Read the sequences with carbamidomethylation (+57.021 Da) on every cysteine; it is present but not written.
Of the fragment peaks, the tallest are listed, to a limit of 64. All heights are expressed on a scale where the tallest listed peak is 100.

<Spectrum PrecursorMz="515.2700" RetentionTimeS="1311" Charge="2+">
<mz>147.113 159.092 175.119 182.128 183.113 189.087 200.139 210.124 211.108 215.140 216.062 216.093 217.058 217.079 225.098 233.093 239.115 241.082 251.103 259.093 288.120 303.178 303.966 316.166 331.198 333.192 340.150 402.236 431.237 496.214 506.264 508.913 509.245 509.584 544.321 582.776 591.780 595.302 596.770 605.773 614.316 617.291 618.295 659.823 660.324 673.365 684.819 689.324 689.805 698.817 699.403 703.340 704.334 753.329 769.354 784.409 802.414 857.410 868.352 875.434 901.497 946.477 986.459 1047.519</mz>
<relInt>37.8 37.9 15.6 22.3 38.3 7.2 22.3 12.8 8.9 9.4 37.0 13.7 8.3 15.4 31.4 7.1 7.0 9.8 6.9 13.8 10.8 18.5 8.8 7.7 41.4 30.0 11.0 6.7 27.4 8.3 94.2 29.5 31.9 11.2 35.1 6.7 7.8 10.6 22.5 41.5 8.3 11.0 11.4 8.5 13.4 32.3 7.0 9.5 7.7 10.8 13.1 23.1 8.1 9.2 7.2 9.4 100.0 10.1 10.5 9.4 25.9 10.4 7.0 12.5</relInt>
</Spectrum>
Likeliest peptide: QVEELQQR - high
PTMs: none
Theoretical neutral mass: 1028.5251 Da
Precursor mass error: +0.4 ppm
Share of listed intensity explained: 31%
Backbone bonds with an ion: 6 of 7
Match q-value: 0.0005
Order not shown by the fragments: Q1-V2
Fragment annotation: y(1) at 175.119; a(2) at 200.139; b(2)-H2O at 210.124; b(2)-NH3 at 211.108; y(2) at 303.178; b(3)-NH3 at 340.150; y(3) at 431.237; precursor-H2O 2+ at 506.264; y(4) at 544.321; y(5) at 673.365; y(6) at 802.414
Apparently also in the isolation window: HSEAATAQREEWK (3+, m/z 514.92): y(1) at 147.113; b(2) at 225.098; y(2) at 333.192; b(5) at 496.214; y(6) at 875.434; y(7) at 946.477; y(8) at 1047.519

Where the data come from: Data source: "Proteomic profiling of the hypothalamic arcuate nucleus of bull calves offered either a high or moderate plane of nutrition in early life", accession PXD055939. Organism: Bos taurus. Tissue homogenised with beads, protein extracted and digested with the PreOmics iST kit; peptides in 3% acetonitrile/0.1% formic acid analysed by label-free nanoLC-MS/MS on an M-Class UPLC coupled to a Q Exactive HF-X; MaxQuant/Andromeda search. The sample: material: hypothalamic arcuate nucleus. The protease here was trypsin. MS2 fragmentation method: HCD.